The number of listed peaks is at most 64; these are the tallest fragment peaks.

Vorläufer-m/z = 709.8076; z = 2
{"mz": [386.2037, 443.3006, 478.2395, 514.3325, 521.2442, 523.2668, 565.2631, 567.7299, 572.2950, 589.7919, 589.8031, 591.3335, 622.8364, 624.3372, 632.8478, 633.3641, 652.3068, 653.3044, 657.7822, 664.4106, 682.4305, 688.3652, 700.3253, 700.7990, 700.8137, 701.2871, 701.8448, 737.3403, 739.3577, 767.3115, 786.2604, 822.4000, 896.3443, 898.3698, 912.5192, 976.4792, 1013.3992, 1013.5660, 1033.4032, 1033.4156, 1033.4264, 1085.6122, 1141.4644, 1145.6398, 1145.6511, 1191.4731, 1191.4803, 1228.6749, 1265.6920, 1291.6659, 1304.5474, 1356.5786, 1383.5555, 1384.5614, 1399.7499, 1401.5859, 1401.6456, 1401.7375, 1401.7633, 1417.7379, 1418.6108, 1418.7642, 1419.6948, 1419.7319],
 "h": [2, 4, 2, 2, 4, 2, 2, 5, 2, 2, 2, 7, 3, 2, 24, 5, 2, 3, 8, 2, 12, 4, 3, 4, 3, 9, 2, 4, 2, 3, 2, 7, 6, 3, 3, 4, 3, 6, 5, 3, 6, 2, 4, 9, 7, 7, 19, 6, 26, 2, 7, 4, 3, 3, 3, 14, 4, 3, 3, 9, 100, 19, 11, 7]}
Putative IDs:
1. NLGTHEMDDQMK, very high, 99%
Modified residues: none | Molecular formula: C56H91N17O22S2 | Precursor error: +2.9 ppm | Share of listed intensity explained: 40% | Bond coverage: 9 of 11 | Source protein: S9 family peptidase (D1632_05005, A0A3M7LE73) | Measured neutral mass: 1417.601 Da | Residues whose order the peaks leave open: M7-D8, M11-K12
Interpreted peaks:
- y4, 521.2442
- y6, 767.3115
- y7, 896.3443
- y8, 1033.4032
- y9 2+, 567.7299
- y10, 1191.4803
- y11, 1304.5474
- b4, 386.2037
- b5, 523.2668
- b6, 652.3068
- b8, 898.3698
- b9, 1013.3992
- b10, 1141.4644
- prec-H2O 2+, 700.7990
- prec-NH3 2+, 701.2871
- prec, 1418.6108

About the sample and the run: Derived from Chryseobacterium nematophagum. Experimental condition: material: culture supernatant (secreted proteins); time: overnight culture; extract: TCA precipitation. Peptides were generated by digestion with trypsin. Source instrument: timsTOF HT.